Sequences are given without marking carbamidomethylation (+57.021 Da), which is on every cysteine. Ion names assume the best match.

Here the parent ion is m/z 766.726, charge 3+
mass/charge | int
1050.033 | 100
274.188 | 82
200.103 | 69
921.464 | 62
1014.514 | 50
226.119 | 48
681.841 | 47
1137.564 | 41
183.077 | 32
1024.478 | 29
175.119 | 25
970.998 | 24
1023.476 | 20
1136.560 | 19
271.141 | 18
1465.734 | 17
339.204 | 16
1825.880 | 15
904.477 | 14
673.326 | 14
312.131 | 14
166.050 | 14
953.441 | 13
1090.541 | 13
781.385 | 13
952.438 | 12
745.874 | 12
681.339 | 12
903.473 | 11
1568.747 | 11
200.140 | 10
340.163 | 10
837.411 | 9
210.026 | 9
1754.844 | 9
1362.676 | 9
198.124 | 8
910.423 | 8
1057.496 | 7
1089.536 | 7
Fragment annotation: 175.119 y1 +R | 274.188 y2 +V | 781.385 y6 | 910.423 y7 +E | 1057.496 y8 +F | 1465.734 y12 | 921.464 y15++ +GYR | 970.998 y16++ +V | 1014.514 y17++ +S | 1050.033 y18++ +A | 200.103 b2 +AQ | 271.141 b3 +A | 183.077 b2-NH3 | 340.163 b4-H2O
Shortlist: {"AQASVGYRPPTLFETYQDVR": "very strong"}
Backbone bonds with an ion: 10 of 19
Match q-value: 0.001
Neutral mass: 2297.156 Da
Order not shown by the fragments: A1-Q2, G6-R8, P9-L12, T15-D18

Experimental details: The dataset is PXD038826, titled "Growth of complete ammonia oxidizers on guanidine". The biological material was derived from Candidatus Nitrospira inopinata. Cleavage enzyme: trypsin. For these measurements the instrument was Q Exactive HF and fragmentation was done by HCD.